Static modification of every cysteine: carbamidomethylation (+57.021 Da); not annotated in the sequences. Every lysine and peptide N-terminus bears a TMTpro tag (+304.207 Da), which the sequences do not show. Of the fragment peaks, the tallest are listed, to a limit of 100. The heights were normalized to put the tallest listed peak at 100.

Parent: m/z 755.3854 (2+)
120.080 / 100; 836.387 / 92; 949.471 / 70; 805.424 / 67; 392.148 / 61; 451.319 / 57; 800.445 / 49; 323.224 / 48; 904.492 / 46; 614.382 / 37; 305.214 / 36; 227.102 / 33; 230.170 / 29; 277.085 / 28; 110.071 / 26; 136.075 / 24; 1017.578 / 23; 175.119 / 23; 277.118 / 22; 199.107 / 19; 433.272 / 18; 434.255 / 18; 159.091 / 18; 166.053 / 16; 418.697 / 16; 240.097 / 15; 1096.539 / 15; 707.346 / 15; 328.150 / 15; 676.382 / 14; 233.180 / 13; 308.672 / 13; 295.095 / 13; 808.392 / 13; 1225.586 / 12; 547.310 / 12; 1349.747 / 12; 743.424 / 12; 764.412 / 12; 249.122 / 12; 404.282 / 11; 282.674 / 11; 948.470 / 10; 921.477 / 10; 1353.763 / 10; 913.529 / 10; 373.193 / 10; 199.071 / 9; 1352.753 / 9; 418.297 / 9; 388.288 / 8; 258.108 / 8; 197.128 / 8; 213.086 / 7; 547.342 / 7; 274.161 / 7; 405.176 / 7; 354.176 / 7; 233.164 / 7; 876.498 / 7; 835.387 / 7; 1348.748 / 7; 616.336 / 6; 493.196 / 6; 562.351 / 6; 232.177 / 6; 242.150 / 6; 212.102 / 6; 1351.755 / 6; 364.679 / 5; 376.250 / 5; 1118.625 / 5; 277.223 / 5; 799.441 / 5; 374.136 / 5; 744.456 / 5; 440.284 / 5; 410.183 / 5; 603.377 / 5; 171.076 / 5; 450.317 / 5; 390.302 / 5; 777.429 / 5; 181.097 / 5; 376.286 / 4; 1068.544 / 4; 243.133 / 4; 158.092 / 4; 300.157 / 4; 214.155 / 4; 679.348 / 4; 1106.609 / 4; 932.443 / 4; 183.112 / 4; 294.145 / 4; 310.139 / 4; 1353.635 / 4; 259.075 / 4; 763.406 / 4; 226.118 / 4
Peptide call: EIEEVLTPEM[Oxidation]
Estimated probability: 0.99
Lower-ranked matches: none
Modifications: oxidation on M10; Elemental formula: C59[13C]7H109N11[15N]2O24S; Error: -2.8 ppm; Matched intensity: 24%; Bond coverage: 9 of 9; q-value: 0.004; Source protein: Kallistatin (SERPINA4, P29622); Residues: 288-297; Observed mass: 1508.756 Da; Residues whose order the peaks leave open: none
Fragment matches:
y1 166.053
y2-H2O 277.085
y2 295.095
intact tag 305.214
y3-CH4SO 328.150
y3-H2O 374.136
y3 392.148
b1 434.255
y4 493.196
b2 547.342
b3 676.382
a4 777.429
b4 805.424
a5 876.498
b5 904.492
b6 1017.578
b7 1118.625

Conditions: Source organism: Homo sapiens. The peptides result from digestion with trypsin. Setup: Orbitrap Exploris 480, HCD.